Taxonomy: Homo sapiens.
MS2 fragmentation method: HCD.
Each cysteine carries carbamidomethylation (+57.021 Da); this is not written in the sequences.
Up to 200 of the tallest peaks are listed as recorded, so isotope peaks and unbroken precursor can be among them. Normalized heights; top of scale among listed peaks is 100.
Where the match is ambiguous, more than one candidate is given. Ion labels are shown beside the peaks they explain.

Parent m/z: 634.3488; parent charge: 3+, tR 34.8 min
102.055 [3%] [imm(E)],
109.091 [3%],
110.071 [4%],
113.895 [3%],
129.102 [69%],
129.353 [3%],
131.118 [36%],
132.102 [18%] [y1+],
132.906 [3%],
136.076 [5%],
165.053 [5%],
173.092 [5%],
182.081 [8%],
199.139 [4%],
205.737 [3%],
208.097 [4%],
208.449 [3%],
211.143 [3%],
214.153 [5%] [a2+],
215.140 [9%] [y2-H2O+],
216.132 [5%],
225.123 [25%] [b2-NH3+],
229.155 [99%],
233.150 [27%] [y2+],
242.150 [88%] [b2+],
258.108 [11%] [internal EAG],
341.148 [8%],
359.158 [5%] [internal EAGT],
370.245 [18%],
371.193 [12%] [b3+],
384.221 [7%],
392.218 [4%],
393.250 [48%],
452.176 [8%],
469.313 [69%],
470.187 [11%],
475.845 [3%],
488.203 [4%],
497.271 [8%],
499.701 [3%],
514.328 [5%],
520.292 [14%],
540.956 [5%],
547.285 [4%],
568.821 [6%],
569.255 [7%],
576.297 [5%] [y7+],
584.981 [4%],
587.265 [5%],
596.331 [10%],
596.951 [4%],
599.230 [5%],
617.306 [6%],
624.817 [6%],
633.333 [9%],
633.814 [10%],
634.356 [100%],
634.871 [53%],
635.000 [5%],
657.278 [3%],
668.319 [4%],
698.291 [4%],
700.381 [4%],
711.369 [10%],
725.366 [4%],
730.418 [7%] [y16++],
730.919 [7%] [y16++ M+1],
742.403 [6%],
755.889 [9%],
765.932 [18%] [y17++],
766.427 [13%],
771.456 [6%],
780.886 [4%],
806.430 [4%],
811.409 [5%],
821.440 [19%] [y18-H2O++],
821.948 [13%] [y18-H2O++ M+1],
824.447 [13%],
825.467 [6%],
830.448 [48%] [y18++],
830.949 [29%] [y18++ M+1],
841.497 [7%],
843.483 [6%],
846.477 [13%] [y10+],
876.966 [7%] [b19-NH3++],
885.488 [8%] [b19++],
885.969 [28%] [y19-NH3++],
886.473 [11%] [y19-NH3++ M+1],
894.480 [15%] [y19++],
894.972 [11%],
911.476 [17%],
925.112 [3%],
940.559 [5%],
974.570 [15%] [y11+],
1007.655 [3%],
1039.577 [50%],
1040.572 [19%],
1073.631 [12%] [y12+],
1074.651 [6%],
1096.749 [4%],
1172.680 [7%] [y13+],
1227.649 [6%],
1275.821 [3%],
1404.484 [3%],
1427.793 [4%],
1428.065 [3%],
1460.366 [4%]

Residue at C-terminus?
That is leucine or isoleucine (L/I).

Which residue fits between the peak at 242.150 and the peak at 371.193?
With a residue mass of 129.043, glutamate (E) matches the gap of 129.043.

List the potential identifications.
IQEAGTEVVKAKAGAGSATL (high, 99%)

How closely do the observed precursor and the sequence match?
The m/z calculates to 634.3495, so the error is -1.0 ppm.

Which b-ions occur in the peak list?
b2, b3 and b19.

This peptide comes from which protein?
Malate dehydrogenase, mitochondrial (MDH2, P40926), residues 230 to 249.